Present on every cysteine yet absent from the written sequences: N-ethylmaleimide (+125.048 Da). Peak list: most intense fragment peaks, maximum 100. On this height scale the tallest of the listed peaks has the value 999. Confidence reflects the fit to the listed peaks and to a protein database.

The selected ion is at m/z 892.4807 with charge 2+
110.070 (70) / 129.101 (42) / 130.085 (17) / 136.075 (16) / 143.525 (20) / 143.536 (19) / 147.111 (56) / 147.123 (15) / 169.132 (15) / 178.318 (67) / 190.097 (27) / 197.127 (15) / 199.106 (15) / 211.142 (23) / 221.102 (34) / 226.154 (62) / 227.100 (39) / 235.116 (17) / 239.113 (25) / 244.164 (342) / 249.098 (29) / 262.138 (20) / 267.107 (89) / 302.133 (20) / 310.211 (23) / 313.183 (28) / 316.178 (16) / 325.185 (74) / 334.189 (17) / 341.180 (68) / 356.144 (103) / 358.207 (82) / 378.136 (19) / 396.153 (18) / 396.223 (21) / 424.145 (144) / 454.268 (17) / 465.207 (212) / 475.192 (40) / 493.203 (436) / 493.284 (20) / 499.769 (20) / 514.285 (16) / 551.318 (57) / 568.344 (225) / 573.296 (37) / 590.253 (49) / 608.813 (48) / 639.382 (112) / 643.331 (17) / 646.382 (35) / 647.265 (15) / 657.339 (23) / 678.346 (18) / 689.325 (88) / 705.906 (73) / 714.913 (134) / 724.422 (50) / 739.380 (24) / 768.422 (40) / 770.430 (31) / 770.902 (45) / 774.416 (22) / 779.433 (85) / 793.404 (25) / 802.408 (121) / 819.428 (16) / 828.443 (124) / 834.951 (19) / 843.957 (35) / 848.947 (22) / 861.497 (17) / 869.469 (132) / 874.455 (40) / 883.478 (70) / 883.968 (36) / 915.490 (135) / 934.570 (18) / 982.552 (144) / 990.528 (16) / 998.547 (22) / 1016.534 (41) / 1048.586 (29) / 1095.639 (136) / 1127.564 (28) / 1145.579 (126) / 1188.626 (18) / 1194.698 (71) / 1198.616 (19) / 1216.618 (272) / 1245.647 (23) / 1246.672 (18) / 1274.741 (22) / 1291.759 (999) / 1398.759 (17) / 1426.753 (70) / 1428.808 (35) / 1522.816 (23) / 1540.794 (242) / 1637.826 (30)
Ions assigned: 147.11: y1, 244.16: y2, 358.21: y3, 568.34: y5, 639.38: y6, 768.42: y7, 869.47: y8, 982.55: y9, 1095.64: y10, 1194.70: y11, 1291.76: y12, 646.38: y12²⁺, 1428.81: y13, 714.91: y13²⁺, 779.43: y14²⁺, 843.96: y15²⁺, 227.10: b2, 356.14: b3, 493.20: b4, 590.25: b5, 689.33: b6, 802.41: b7, 915.49: b8, 1016.53: b9, 1145.58: b10, 573.30: b10²⁺, 1216.62: b11, 608.81: b11²⁺, 657.34: b12²⁺, 1426.75: b13, 1540.79: b14, 770.90: b14²⁺, 819.43: b15²⁺, 129.10: y1-H2O, 130.09: y1-NH3, 226.15: y2-H2O, 341.18: y3-NH3, 454.27: y4-NH3, 551.32: y5-NH3, 1274.74: y12-NH3, 705.91: y13-H2O²⁺, 770.43: y14-H2O²⁺, 834.95: y15-H2O²⁺, 475.19: b4-H2O, 499.77: b9-H2O²⁺, 1127.56: b10-H2O, 1198.62: b11-H2O, 199.11: a2, 465.21: a4, 774.42: a7, 1188.63: a11, 1398.76: a13, 883.48: parent-H2O²⁺, 883.97: parent-NH3²⁺, 169.13: int. PV-CO, 197.13: int. PV, 211.14: int. PI, 235.12: int. HP, 239.11: int. EH-CO, 249.10: int. EH-H2O, 267.11: int. EH, 302.13: int. TEA, 310.21: int. PVL, 325.19: int. PIN, 396.15: int. EEH, 396.22: int. APIN, 110.07: imm. H
Proposed peptide: PEEHPVLLTEAPINPK (possible, 50%); else PEEHPVLLTEAPLNPK (possible, 50%)
Mass alone cannot separate the I and L versions.
Precursor neutral mass: 1782.947 Da

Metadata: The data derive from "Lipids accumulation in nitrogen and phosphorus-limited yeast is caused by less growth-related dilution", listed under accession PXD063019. Species listed for the study: Yarrowia lipolytica and Rhodotorula toruloides. The sample: strain: IFO0880; material: cells; method: label-free data-dependent acquisition, Orbitrap Fusion Lumos. The peptides result from digestion with trypsin. These are HCD spectra.